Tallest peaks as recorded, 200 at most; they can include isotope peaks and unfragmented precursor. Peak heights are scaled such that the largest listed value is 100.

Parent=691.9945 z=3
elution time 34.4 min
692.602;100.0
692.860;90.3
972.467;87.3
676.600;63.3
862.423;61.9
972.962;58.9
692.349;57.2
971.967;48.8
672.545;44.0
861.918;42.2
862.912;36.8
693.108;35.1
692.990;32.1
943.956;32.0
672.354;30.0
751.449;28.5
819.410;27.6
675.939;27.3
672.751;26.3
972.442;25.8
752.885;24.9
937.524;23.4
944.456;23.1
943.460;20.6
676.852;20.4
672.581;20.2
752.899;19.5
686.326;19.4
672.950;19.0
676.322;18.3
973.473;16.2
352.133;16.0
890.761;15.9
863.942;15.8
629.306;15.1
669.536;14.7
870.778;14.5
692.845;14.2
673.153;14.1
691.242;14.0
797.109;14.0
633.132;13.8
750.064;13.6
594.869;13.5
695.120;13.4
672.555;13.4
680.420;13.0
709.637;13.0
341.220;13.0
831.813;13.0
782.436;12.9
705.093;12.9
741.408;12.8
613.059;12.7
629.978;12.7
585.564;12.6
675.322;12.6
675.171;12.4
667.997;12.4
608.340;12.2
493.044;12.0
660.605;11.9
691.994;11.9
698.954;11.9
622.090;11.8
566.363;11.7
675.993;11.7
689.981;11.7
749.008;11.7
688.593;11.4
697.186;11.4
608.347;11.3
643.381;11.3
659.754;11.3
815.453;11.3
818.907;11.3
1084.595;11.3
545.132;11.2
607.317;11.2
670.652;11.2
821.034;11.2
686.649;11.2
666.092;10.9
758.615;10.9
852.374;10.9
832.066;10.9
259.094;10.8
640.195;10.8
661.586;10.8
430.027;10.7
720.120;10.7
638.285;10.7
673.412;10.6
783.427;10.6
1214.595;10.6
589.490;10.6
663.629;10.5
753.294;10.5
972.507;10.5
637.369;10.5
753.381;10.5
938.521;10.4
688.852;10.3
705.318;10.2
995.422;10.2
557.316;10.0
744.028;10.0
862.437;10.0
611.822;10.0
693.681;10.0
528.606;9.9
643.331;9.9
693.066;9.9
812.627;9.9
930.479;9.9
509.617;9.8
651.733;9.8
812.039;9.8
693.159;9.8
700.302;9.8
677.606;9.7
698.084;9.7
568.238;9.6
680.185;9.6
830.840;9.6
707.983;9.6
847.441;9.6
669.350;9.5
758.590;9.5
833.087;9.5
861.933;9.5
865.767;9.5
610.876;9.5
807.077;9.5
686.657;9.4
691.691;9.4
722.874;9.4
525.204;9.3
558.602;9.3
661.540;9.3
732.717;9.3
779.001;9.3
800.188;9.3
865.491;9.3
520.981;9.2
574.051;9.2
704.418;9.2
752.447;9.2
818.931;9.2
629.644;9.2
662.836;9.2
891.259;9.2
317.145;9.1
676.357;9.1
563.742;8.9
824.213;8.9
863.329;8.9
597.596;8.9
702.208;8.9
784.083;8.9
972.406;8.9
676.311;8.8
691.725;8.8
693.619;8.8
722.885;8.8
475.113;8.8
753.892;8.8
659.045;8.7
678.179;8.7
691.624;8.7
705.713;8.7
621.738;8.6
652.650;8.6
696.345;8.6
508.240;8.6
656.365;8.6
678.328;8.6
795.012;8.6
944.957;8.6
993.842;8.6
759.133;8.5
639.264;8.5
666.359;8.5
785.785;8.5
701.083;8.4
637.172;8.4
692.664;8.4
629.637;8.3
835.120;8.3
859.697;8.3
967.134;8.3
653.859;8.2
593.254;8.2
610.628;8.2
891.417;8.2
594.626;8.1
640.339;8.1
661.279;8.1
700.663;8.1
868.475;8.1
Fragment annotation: 341.220 is y3 | 352.133 is b3 | 566.363 is y5 | 607.317 is y10^2+ | 629.306 is y15^3+ | 629.637 is y15^3+ iso1 | 629.644 is y15^3+ iso1 | 629.978 is y15^3+ iso2 | 662.836 is y11-NH3^2+ | 680.420 is y6 | 686.326 is parent-NH3^3+ | 686.657 is parent-NH3^3+ iso1 | 691.994 is parent^3+ | 751.449 is y7 | 752.447 is y7 iso1 | 752.885 is y12^2+ | 753.381 is y12^2+ iso1 | 861.918 is y14^2+ | 862.423 is y14^2+ iso1 | 937.524 is y8 | 938.521 is y8 iso1 | 943.460 is y15^2+ | 943.956 is y15^2+ iso1 | 944.456 is y15^2+ iso2 | 944.957 is y15^2+ iso3 | 971.967 is y16^2+ | 972.467 is y16^2+ iso1 | 972.962 is y16^2+ iso2 | 1084.595 is y9
Sequence: MGYSMYQEFWANPKPKP
Estimated confidence: 99%
Could also be: -
Error: +6.2 ppm | Intensity explained: 23% | Backbone bonds with an ion: 11 of 16 | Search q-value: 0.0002 | Observed mass: 2072.962 Da | Order not fixed by the main ion series: S4-M5, Y6-Q7, P13-K14, P15-P17

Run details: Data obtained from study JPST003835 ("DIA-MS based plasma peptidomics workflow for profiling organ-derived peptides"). In terms of species, the sample is from Mus musculus. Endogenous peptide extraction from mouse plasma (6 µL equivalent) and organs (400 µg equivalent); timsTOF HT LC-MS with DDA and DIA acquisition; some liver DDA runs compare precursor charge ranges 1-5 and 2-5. Sample conditions: material: liver; extract: endogenous peptide extract. Prep note: protease digestion skipped. Analysis was carried out on timsTOF HT.